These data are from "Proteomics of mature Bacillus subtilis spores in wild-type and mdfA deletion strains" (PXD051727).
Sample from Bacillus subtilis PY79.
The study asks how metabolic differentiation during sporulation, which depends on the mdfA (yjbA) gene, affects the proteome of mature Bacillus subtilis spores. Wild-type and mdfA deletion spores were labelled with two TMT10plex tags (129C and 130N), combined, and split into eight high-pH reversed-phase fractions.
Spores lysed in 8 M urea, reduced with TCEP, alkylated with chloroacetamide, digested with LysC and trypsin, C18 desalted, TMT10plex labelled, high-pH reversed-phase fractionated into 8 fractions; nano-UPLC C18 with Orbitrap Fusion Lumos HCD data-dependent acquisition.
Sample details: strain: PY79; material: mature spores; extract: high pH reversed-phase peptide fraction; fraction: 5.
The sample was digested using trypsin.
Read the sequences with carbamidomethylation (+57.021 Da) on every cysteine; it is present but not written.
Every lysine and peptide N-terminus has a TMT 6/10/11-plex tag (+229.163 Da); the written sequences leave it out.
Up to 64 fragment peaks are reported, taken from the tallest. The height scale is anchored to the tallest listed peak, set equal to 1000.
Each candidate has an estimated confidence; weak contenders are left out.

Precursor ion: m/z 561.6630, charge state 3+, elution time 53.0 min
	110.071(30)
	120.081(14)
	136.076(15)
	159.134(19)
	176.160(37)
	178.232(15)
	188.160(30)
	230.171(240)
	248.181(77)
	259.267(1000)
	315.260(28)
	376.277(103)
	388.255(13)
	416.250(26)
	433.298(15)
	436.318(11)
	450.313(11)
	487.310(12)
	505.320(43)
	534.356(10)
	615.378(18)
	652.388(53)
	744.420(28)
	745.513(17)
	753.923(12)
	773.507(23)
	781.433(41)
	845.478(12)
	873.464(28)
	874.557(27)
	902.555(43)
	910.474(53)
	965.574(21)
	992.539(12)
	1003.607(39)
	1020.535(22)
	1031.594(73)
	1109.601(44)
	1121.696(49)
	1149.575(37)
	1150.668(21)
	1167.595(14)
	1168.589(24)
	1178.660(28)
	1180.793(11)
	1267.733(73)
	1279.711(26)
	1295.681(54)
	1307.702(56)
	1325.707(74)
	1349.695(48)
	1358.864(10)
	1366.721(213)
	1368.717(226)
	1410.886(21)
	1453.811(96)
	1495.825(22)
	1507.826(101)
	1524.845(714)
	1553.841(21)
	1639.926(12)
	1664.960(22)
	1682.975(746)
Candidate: WKEEFEK
Assignment confidence: 0.90
Theoretical neutral mass: 1681.9648 Da | Mass error: +1.4 ppm | Explained intensity: 35% | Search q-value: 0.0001 | Taxon: Bacillus subtilis | Precursor neutral mass: 1681.967 Da
Peak labels:
* 120.081 = immonium F
* 230.171 = tag ion
* 376.277 = y1
* 388.255 = a1
* 416.250 = b1
* 487.310 = y2-H2O
* 505.320 = y2
* 652.388 = y3
* 745.513 = a2
* 773.507 = b2
* 781.433 = y4
* 874.557 = a3
* 902.555 = b3
* 910.474 = y5
* 1003.607 = a4
* 1031.594 = b4
* 1150.668 = a5
* 1178.660 = b5
* 1267.733 = y6
* 1279.711 = a6
* 1307.702 = b6
* 1682.975 = precursor